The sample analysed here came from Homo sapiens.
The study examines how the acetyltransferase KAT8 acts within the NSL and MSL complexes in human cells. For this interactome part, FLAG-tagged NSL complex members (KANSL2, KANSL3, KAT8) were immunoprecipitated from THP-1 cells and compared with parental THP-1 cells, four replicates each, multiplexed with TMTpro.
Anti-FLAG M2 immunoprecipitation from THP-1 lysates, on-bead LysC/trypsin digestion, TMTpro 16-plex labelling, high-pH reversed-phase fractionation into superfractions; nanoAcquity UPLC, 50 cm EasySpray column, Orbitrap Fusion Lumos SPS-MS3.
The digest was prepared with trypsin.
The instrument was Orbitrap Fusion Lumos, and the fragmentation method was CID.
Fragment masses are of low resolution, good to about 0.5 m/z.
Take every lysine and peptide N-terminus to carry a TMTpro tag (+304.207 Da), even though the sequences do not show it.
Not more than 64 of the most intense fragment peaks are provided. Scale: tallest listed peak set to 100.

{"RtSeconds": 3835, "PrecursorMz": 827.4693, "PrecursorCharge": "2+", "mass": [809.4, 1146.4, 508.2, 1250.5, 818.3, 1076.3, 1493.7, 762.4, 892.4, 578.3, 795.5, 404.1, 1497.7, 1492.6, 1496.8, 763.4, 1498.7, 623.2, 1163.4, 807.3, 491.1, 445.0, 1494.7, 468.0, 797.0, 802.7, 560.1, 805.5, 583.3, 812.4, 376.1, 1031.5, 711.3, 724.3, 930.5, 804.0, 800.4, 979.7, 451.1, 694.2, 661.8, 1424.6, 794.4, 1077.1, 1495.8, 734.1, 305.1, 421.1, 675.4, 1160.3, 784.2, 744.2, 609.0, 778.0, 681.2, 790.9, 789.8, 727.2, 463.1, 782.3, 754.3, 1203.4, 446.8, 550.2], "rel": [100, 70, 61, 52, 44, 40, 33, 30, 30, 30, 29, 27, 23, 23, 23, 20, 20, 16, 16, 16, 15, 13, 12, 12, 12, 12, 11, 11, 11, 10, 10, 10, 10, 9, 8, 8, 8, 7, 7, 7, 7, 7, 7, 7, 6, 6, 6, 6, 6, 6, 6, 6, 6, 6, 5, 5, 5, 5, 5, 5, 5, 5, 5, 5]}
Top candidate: VSSPSPATDGK, probability 99%
Modified residues: only the fixed ones
Formula: C59[13C]14H122N14[15N]4O24
Precursor mass error: +0.6 ppm
Intensity explained: 50%
Bond coverage: 9 of 10
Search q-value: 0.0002
Source protein: PHD finger protein 20-like protein 1 (PHF20L1, A8MW92)
Species: Homo sapiens
Precursor neutral mass: 1652.924 Da
Assignments: 376.1 (a_1), 404.1 (b_1), 446.8 (y_6++), 451.1 (y_1), 463.1 (a_2), 491.1 (b_2), 508.2 (y_2), 550.2 (a_3), 560.1 (b_3-H2O), 578.3 (b_3), 623.2 (y_3), 675.4 (b_4), 724.3 (y_4), 744.2 (b_5-H2O), 762.4 (b_5), 818.3 (precursor-H2O++), 892.4 (y_6), 930.5 (b_7), 1031.5 (b_8), 1076.3 (y_8), 1146.4 (b_9), 1163.4 (y_9), 1203.4 (b_10), 1250.5 (y_10)